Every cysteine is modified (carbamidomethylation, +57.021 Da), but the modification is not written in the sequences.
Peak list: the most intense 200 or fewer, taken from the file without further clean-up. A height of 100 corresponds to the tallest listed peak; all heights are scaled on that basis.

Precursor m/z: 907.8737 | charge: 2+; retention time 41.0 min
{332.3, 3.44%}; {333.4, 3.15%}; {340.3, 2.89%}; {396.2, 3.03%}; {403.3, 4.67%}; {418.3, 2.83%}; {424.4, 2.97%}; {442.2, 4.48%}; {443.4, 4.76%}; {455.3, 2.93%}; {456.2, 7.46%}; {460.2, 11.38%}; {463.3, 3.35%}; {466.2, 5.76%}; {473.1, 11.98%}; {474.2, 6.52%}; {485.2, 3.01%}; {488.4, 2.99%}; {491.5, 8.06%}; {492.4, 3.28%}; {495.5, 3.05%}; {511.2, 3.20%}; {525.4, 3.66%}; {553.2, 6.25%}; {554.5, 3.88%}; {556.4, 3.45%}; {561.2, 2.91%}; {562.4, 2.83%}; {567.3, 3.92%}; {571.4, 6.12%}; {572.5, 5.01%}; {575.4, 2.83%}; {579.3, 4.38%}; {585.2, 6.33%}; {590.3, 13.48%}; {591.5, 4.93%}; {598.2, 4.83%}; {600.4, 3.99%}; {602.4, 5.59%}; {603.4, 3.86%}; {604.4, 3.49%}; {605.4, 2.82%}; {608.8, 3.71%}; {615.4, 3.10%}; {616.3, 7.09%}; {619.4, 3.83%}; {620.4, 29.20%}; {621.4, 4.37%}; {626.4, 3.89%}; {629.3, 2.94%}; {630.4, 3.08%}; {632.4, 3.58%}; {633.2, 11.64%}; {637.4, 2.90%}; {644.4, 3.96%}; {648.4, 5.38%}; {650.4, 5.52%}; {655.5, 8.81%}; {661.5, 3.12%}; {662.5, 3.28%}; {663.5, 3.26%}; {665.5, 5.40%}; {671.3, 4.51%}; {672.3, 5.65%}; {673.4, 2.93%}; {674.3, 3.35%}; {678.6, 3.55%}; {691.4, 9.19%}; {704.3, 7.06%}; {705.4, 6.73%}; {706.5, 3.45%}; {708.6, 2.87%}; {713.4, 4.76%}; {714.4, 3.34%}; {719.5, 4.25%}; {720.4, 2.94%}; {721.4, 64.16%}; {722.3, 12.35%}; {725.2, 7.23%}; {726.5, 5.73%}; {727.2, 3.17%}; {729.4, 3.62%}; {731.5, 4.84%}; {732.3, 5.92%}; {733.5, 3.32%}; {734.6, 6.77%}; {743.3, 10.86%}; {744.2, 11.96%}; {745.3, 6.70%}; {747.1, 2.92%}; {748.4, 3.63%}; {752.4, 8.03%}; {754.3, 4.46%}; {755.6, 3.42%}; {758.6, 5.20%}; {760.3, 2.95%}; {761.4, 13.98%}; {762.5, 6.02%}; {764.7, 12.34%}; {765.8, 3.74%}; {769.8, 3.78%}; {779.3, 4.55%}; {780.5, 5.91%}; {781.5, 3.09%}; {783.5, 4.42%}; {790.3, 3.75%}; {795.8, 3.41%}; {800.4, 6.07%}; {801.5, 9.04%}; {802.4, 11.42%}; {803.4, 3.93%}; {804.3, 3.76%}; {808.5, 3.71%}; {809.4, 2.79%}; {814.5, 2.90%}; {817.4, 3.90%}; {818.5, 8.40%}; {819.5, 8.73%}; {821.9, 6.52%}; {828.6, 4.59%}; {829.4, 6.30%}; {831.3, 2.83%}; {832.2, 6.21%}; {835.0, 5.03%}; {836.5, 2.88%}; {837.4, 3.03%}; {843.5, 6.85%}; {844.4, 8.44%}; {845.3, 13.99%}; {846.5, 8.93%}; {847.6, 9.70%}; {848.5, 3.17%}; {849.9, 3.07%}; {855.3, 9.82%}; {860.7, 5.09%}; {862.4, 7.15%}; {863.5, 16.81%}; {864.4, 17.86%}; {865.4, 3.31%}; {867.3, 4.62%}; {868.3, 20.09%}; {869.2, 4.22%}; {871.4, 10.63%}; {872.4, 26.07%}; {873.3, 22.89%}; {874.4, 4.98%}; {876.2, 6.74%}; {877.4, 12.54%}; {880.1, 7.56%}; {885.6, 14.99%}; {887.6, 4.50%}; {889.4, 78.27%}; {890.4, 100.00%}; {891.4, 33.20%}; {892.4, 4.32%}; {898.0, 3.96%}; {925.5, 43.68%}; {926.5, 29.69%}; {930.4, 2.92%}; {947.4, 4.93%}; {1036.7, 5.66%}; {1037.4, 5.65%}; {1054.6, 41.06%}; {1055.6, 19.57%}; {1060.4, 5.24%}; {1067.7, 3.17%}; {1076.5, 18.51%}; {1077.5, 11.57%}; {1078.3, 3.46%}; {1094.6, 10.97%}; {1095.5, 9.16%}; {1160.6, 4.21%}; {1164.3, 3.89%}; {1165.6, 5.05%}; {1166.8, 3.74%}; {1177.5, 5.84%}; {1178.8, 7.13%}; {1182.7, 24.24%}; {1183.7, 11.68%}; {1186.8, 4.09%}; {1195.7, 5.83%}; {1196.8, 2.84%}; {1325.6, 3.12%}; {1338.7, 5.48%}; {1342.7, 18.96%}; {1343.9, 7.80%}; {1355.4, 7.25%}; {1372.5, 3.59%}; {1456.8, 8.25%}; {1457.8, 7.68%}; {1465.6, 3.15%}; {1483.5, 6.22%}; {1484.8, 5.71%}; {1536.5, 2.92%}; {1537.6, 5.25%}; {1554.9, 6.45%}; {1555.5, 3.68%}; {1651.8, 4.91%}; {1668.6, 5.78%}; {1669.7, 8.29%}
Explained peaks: 332.3 [y3 +ANK]; 460.2 [y4 +Q]; 620.4 [y5 +C]; 721.4 [y6 +T]; 868.3 [y7 +F]; 925.5 [y8 +G]; 1054.6 [y9 +E]; 1182.7 [y10 +Q]; 1342.7 [y11 +C]; 1456.8 [y12 +N]; 764.7 [y13++ +A]; 473.1 [b5]; 633.2 [b6 +C]; 761.4 [b7 +Q]; 890.4 [b8 +E]; 947.4 [b9 +G]; 1094.6 [b10 +F]; 1195.7 [b11 +T]; 455.3 [b5-H2O]; 456.2 [b5-NH3]; 616.3 [b6-NH3]; 743.3 [b7-H2O]; 744.2 [b7-NH3]; 930.4 [b9-NH3]; 1076.5 [b10-H2O]; 1177.5 [b11-H2O]; 1465.6 [b13-H2O]; 1537.6 [b14-NH3]; 872.4 [b8-H2O or y15++]; 621.4 [y5 isotope]; 722.3 [y6 isotope]; 745.3 [b7-NH3 isotope]; 762.5 [b7 isotope]; 869.2 [y7 isotope]; 891.4 [b8 isotope]; 926.5 [y8 isotope]; 1055.6 [y9 isotope]; 1095.5 [b10 isotope]; 1183.7 [y10 isotope]; 1196.8 [b11 isotope]; 1343.9 [y11 isotope]; 1457.8 [y12 isotope]
First choice: ATDANCQEGFTCQANK
Confidence in the match: 0.99
Lower-ranked matches: -
Modifications: only the fixed ones
Chemical formula: C71H111N23O29S2
Precursor error: -1.7 ppm
Share of listed intensity explained: 43%
Bonds covered: 11 of 15
Source protein: OmpA family protein (MXAN_5152, Q1D218)
Protein positions: 49-64
Measured neutral mass: 1813.733 Da
Termini: one end was not made by the enzyme
Order taken from the database: A1-D3, A14-K16

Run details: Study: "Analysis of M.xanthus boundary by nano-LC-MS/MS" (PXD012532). Sample source (organism): Myxococcus xanthus DK 1622. Recorded for this sample: strain: DK1622; material: colony cells from interaction zone; medium: CTT agar (1.5%); pairing: wild type with wild type (non-boundary); genotype: wild type. Digest: trypsin. The peptide ions were fragmented by CID; the mass spectrometer was LTQ Orbitrap Velos. Expect fragment mass errors of up to 0.5 m/z.